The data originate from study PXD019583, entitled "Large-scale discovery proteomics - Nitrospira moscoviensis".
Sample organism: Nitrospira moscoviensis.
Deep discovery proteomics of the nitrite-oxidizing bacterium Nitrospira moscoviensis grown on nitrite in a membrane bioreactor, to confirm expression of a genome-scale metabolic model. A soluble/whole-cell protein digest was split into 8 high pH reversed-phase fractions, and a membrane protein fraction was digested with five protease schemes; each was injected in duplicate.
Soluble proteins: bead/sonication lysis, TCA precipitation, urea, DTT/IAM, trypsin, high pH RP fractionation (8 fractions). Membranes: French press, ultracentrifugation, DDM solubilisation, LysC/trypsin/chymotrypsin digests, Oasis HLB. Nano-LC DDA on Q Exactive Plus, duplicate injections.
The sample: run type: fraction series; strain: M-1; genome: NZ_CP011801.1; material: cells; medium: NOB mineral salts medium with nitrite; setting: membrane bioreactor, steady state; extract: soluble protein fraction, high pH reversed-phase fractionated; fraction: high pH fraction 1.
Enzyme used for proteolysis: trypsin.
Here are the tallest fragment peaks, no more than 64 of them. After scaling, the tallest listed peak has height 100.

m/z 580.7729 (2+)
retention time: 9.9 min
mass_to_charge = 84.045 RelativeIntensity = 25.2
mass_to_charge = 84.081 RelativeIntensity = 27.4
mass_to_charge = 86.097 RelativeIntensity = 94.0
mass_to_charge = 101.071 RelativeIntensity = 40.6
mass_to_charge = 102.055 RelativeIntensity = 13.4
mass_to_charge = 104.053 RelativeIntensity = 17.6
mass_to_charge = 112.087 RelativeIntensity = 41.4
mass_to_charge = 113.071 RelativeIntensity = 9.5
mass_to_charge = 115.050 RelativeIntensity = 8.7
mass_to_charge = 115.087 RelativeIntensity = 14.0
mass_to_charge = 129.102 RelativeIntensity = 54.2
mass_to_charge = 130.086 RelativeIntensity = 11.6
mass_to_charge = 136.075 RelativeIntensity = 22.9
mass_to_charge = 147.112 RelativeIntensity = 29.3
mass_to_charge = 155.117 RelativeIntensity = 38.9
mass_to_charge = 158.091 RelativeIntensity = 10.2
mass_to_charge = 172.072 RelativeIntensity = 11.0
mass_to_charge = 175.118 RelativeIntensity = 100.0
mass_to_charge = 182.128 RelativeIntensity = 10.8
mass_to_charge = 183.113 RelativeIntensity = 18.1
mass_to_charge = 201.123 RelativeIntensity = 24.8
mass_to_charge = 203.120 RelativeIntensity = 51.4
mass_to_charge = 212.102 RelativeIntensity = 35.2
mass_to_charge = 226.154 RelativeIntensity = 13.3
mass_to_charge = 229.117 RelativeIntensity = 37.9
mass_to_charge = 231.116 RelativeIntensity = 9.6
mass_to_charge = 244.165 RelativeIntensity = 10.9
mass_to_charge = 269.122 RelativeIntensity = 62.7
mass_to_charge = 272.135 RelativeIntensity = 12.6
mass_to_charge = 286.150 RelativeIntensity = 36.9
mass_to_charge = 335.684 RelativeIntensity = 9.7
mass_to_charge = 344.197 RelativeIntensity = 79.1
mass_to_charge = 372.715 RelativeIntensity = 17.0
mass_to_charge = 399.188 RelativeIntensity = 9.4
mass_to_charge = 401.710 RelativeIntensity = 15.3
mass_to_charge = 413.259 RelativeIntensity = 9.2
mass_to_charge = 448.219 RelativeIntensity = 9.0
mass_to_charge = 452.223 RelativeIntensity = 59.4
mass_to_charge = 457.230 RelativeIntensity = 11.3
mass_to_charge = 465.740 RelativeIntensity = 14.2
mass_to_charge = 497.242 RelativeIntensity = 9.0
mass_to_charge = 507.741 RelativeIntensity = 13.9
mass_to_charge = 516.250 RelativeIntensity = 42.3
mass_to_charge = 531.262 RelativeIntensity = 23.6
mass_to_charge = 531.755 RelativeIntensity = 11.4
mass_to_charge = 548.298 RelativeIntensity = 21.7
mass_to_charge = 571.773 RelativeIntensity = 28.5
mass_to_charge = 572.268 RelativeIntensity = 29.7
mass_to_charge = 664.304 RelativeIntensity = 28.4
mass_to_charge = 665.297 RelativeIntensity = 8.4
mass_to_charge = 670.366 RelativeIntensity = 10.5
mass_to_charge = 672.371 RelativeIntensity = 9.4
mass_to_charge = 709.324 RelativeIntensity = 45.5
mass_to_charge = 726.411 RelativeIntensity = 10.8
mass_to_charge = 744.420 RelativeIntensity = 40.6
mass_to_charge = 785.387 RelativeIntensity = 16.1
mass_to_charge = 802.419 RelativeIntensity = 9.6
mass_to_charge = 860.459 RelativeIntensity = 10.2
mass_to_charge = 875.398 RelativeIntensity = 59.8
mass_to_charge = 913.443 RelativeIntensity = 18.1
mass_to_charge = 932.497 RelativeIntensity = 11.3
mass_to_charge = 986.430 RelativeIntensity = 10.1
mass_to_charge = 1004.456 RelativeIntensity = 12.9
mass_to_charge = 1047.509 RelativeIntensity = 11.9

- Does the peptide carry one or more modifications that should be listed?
  No reportable modification.

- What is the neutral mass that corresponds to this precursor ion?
  That works out to 1159.531 Da: (m/z − 1.00728) × 2.

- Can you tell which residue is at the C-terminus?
  R (arginine).

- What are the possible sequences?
  ERPNPDYNR
How sure: 99%

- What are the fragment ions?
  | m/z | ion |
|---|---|
| 84.045 | E-H2O immonium |
| 102.055 | a1 |
| 112.087 | R-NH3 immonium |
| 136.075 | Y immonium |
| 158.091 | y1-NH3 |
| 175.118 | y1 |
| 269.122 | b2-NH3 |
| 272.135 | y2-NH3 |
| 286.150 | b2 |
| 452.223 | y3 |
| 497.242 | b4 |
| 507.741 | y8-NH3++ |
| 516.250 | y8++ |
| 571.773 | precursor-H2O++ |
| 572.268 | precursor-NH3++ |
| 664.304 | y5 |
| 709.324 | b6 |
| 875.398 | y7 |
| 986.430 | b8 |

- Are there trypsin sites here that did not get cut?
  Missed cleavages: none.

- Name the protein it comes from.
  Pup deamidase/depupylase (dop, A0A0K2GGI6), residues 74 to 82.